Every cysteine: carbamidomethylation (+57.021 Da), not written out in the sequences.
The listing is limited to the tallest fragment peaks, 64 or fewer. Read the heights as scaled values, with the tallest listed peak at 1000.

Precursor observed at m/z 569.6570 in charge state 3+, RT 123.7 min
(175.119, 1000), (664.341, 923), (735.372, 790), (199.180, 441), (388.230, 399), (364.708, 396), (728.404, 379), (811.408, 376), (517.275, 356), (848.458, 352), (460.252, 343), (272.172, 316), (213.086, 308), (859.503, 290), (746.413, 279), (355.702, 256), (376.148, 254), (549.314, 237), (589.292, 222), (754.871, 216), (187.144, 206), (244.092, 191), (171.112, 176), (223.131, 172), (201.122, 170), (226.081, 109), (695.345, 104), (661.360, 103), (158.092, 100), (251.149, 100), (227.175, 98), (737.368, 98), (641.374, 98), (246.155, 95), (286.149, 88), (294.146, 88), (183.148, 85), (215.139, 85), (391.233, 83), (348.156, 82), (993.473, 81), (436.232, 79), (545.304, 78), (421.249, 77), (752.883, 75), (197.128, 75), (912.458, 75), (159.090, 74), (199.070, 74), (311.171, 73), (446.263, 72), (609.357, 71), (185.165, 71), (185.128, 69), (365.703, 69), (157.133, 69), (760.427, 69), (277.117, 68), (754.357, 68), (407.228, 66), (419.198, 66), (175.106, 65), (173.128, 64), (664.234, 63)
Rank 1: HLPPLTSLLAFEAAAR (99%)
Modifications: none; Elemental formula: C79H127N21O21; Calculated mass: 1705.9515 Da; Error: -1.4 ppm; Matched intensity: 60%; Bonds covered: 10 of 15; Protein match: DNA-binding response regulator, LysR family (SPO3037, Q5LP15); Protein's organism: Ruegeria pomeroyi
Assigned peaks: 157.133 = int(LA-CO), 158.092 = y1-NH3+, 173.128 = int(SL-CO), 175.119 = y1+, 185.128 = int(LA), 187.144 = int(LT-CO), 197.128 = int(LT-H2O), 199.180 = int(LL-CO), 201.122 = int(SL), 215.139 = int(LT), 223.131 = b4++, 227.175 = int(LL), 246.155 = y2+, 251.149 = b2+, 277.117 = int(FE), 348.156 = int(AFE), 364.708 = b7-H2O++, 388.230 = y4+, 421.249 = b8-H2O++, 517.275 = y5+, 609.357 = int(PPLTSL), 641.374 = b6-H2O+, 664.341 = y6+, 728.404 = b7-H2O+, 735.372 = y7+, 746.413 = b7+, 848.458 = y8+, 859.503 = b8+

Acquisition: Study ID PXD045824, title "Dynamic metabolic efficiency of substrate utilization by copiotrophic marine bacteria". The study covers Alteromonas macleodii and Ruegeria pomeroyi DSS-3. Sample conditions: strain: DSS-3; material: cells; medium: acetate. Protein digestion was performed with trypsin. The instrument was Orbitrap Fusion.